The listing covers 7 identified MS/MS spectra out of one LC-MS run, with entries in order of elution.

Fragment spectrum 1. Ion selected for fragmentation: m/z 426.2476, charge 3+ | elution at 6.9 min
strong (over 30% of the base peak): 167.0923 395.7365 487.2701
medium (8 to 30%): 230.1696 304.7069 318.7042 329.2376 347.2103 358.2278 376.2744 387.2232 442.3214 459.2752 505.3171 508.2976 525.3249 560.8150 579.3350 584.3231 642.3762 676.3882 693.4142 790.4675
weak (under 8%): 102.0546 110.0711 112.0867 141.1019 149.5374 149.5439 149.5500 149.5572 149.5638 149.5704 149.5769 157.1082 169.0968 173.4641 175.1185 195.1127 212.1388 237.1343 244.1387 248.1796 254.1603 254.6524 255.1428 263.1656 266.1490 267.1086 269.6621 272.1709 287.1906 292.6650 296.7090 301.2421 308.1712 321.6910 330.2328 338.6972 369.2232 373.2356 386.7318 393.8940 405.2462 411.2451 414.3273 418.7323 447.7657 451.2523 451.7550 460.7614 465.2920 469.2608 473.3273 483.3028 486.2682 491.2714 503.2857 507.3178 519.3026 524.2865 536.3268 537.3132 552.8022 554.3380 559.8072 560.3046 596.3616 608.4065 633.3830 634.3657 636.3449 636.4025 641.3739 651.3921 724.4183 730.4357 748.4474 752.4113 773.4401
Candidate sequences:
* [+229.1629]-GAEPPAPRPR, very strong, 99%
Molecular formula: C53[13C]4H94N17[15N]O15
Explained intensity: 59%
Stretches of unproven order: P7-R8
Marked peaks:
102.0546  E immonium
112.0867  R-NH3 immonium
141.1019  int(PA-CO)
157.1082  y1-H2O
169.0968  int(PA)
175.1185  y1
195.1127  int(PP)
230.1696  intact tag
254.1603  y2-H2O
254.6524  y4-NH3(2+)
255.1428  y2-NH3
263.1656  y4(2+)
266.1490  int(PPA)
272.1709  y2
287.1906  b1
330.2328  a2
338.6972  y6-NH3(2+)
347.2103  y6(2+)
358.2278  b2
387.2232  y7-NH3(2+)
395.7365  y7(2+)
411.2451  y3-NH3
451.2523  y8-H2O(2+)
459.2752  a3
469.2608  b3-H2O
487.2701  b3
503.2857  b8(2+)
508.2976  y4-NH3
519.3026  int(PPAPR)
525.3249  y4
579.3350  y5-NH3
584.3231  b4
596.3616  y5
676.3882  y6-NH3
693.4142  y6
724.4183  a6
752.4113  b6
773.4401  y7-NH3
790.4675  y7

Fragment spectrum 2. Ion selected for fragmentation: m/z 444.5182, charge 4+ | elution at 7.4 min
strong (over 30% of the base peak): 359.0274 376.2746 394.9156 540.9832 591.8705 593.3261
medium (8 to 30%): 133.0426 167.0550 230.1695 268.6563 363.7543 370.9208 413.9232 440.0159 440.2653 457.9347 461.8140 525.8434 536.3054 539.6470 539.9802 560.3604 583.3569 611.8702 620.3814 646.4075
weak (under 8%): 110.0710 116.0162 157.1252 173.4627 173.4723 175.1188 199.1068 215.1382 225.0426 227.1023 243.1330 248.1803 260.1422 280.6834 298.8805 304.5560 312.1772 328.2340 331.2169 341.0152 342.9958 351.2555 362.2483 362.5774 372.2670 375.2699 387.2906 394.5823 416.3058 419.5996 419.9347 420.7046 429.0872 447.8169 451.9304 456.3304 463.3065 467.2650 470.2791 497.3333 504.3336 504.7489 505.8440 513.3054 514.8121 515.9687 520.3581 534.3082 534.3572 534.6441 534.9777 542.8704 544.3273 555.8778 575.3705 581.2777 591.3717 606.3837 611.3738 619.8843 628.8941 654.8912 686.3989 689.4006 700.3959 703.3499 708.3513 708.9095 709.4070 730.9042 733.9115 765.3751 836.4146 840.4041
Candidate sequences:
* [+229.1629]-K[+229.1629]RPVAGDGC[+57.0215]K[+229.1629], very strong, 99%
Molecular formula: C68[13C]12H138N19[15N]3O20S
Explained intensity: 47%
Stretches of unproven order: K1-R2, P3-V4
Marked peaks:
133.0426  C(cam) immonium
230.1695  intact tag
260.1422  y2-NH3(2+)
268.6563  y2(2+)
363.7543  b2-NH3(2+)
372.2670  b2(2+)
376.2746  y1
394.9156  b7(3+)
413.9232  b8(3+)
440.0159  precursor-H2O(4+)
440.2653  precursor-NH3(4+)
461.8140  b4-NH3(2+)
467.2650  b9(3+)
497.3333  b5-NH3(2+)
505.8440  b5(2+)
525.8434  b6-NH3(2+)
534.3572  b6(2+)
536.3054  y2
583.3569  b7-NH3(2+)
591.8705  b7(2+)
593.3261  y3
611.3738  b8-H2O(2+)
611.8702  b8-NH3(2+)
620.3814  b8(2+)
700.3959  b9(2+)
708.3513  y4
765.3751  y5
836.4146  y6

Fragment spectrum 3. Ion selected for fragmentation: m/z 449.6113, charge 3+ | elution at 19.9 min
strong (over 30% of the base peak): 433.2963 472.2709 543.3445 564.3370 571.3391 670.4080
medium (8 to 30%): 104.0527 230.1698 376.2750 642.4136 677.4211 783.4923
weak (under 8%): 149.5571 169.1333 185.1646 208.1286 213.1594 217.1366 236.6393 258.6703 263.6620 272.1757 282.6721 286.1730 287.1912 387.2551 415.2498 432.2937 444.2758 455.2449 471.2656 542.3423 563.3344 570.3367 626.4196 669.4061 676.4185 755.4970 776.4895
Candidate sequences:
* [+229.1629]-GQGVVLMGK[+229.1629], very strong, 99%
Molecular formula: C54[13C]8H109N13[15N]2O15S
Explained intensity: 91%
Stretches of unproven order: none
Marked peaks:
104.0527  M immonium
185.1646  int(VL-CO)
213.1594  int(VL)
230.1698  intact tag
282.6721  y3(2+)
287.1912  b1
376.2750  y1
387.2551  a2
415.2498  b2
433.2963  y2
444.2758  a3
455.2449  b3-NH3
472.2709  b3
543.3445  a4
564.3370  y3
571.3391  b4
642.4136  a5
670.4080  b5
677.4211  y4
755.4970  a6
776.4895  y5
783.4923  b6

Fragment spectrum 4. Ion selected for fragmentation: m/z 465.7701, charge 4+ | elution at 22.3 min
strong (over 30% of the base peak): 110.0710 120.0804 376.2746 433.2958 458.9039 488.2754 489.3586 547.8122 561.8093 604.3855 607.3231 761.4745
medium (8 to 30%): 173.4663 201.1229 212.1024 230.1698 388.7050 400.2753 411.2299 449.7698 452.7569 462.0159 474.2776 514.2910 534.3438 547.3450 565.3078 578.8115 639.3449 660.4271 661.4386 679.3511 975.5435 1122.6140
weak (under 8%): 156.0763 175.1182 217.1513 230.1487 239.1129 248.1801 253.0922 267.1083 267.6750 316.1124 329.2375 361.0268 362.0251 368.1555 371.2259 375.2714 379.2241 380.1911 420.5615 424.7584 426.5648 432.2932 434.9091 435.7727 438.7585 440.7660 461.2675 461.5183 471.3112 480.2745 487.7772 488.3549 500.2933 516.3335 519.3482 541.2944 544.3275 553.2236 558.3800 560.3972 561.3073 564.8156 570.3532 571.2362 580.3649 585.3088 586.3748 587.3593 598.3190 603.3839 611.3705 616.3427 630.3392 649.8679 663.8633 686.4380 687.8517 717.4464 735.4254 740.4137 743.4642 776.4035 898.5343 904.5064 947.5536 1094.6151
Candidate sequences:
* [+229.1629]-VAFITHEEGLTGK[+229.1629], very strong, 99%
Molecular formula: C79[13C]8H140N18[15N]2O24
Explained intensity: 43%
Stretches of unproven order: none
Marked peaks:
110.0710  H immonium
120.0804  F immonium
217.1513  y2(2+)
230.1698  intact tag
239.1129  int(TH)
267.1083  int(HE)
267.6750  y3(2+)
316.1124  int(EEG)
329.2375  b1
368.1555  int(THE)
376.2746  y1
400.2753  b2
433.2958  y2
440.7660  b6-H2O(2+)
449.7698  b6(2+)
461.2675  precursor-H2O(4+)
461.5183  precursor-NH3(4+)
514.2910  b7(2+)
516.3335  y3-H2O
519.3482  a3
534.3438  y3
541.2944  y8-H2O(2+)
547.3450  b3
578.8115  b8(2+)
598.3190  b9-H2O(2+)
607.3231  b9(2+)
660.4271  b4
663.8633  b10(2+)
686.4380  y5-H2O
743.4642  b5-H2O
761.4745  b5
898.5343  b6

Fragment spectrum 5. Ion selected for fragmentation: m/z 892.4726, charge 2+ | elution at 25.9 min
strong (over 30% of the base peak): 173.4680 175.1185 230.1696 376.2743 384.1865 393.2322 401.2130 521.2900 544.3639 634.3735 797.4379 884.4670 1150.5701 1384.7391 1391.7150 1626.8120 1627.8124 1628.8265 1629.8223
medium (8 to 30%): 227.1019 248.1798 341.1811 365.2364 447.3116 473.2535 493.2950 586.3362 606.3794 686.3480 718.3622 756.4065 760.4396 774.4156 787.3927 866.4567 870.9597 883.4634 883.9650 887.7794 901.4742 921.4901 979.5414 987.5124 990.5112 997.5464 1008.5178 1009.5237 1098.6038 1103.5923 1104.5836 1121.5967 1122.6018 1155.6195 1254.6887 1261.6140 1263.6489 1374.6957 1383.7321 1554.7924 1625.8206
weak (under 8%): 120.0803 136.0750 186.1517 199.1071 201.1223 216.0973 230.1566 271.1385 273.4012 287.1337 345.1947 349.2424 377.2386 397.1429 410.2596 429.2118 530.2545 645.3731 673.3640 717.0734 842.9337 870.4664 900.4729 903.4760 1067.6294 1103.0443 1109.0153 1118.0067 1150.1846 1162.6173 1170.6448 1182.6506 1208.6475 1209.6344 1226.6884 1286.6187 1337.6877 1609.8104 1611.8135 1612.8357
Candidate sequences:
* [+229.1629]-YQLYSLTGVEPER, very strong, 99%
Molecular formula: C78[13C]4H127N18[15N]O25
Explained intensity: 53%
Stretches of unproven order: P11-E12
Marked peaks:
136.0750  Y immonium
175.1185  y1
199.1071  int(EP-CO)
201.1223  int(SL)
227.1019  int(EP)
230.1696  intact tag
287.1337  y2-NH3
365.2364  a1
384.1865  y3-NH3
393.2322  b1
401.2130  y3
493.2950  a2
521.2900  b2
530.2545  y4
606.3794  a3
634.3735  b3
686.3480  y6
787.3927  y7
797.4379  b4
866.4567  b5-H2O
883.4634  precursor-H2O(2+)
883.9650  precursor-NH3(2+)
884.4670  b5
900.4729  y8
979.5414  b6-H2O
987.5124  y9
997.5464  b6
1098.6038  b7
1150.5701  y10
1155.6195  b8
1226.6884  a9
1254.6887  b9
1263.6489  y11
1374.6957  y12-NH3
1383.7321  b10
1384.7391  b10+i
1391.7150  y12

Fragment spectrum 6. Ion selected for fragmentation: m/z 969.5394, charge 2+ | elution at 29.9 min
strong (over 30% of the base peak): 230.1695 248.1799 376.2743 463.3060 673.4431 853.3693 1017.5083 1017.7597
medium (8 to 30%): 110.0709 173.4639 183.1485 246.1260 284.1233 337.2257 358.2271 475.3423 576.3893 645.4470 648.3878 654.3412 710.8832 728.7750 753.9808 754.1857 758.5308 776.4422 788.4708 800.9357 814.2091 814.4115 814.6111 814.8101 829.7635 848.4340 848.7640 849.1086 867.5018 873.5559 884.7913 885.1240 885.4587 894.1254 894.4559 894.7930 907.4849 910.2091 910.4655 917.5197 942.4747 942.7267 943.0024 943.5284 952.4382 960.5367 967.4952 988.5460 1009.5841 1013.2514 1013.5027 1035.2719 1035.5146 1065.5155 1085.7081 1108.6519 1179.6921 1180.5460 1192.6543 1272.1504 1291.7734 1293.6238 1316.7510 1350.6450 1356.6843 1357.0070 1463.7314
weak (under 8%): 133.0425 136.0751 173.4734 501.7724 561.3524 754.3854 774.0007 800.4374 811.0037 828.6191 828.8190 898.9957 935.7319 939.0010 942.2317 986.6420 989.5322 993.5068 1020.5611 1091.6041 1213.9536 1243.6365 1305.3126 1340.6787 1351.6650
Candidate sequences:
* [+229.1629]-QC[+57.0215]GYDVIDLGIVK[+229.1629], very strong, 99%
Molecular formula: C81[13C]8H146N18[15N]2O25S
Explained intensity: 22%
Stretches of unproven order: C2-D5
Marked peaks:
133.0425  C(cam) immonium
136.0751  Y immonium
230.1695  intact tag
358.2271  b1
376.2743  y1
475.3423  y2
645.4470  y4
758.5308  y5
853.3693  b5
873.5559  y6
952.4382  b6
960.5367  precursor-H2O(2+)
986.6420  y7
1065.5155  b7
1085.7081  y8
1180.5460  b8
1293.6238  b9
1350.6450  b10
1463.7314  b11

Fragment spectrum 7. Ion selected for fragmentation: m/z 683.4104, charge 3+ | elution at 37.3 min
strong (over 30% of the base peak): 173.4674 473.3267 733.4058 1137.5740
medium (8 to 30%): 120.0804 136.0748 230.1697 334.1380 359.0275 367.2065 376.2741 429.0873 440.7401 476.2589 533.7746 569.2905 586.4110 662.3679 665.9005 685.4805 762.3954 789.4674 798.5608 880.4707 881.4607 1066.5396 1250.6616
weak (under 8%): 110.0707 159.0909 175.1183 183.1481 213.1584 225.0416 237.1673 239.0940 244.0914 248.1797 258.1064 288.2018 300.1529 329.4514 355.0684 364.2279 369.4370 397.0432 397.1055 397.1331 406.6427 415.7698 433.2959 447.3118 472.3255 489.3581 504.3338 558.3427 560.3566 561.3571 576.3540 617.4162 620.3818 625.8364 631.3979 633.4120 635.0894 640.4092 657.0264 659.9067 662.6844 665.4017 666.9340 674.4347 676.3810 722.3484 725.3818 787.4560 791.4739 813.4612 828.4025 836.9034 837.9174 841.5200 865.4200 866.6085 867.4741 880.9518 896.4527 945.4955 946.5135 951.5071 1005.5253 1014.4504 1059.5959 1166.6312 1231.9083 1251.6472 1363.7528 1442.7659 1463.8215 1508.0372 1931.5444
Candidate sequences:
* [+229.1629]-FGVEAFADALLVIPK[+229.1629], very strong, 99%
Molecular formula: C93[13C]8H160N18[15N]2O24
Explained intensity: 46%
Stretches of unproven order: F1-E4
Marked peaks:
120.0804  F immonium
213.1584  int(LV)
230.1697  intact tag
237.1673  y2(2+)
258.1064  int(ADA)
300.1529  int(VEA)
334.1380  int(FAD)
376.2741  y1
473.3267  y2
586.4110  y3
662.3679  b4
685.4805  y4
733.4058  b5
798.5608  y5
880.4707  b6
951.5071  b7
1066.5396  b8
1137.5740  b9
1250.6616  b10
1363.7528  b11

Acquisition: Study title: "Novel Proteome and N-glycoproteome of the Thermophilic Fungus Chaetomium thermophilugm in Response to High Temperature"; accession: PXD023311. Source species: Thermochaetoides thermophila. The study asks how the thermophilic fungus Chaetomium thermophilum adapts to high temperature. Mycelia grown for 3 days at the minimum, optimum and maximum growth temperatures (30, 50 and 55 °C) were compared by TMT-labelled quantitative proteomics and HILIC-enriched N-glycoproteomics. Recorded for this sample: strain: CGMCC 3.17990; material: mycelium; medium: CCM medium; time: 3 days growth; temperature: 30, 50 and 55 °C mixed in one TMT set; fraction: 4. The peptides result from digestion with trypsin. Fragmentation by HCD; spectra measured on Q Exactive Plus.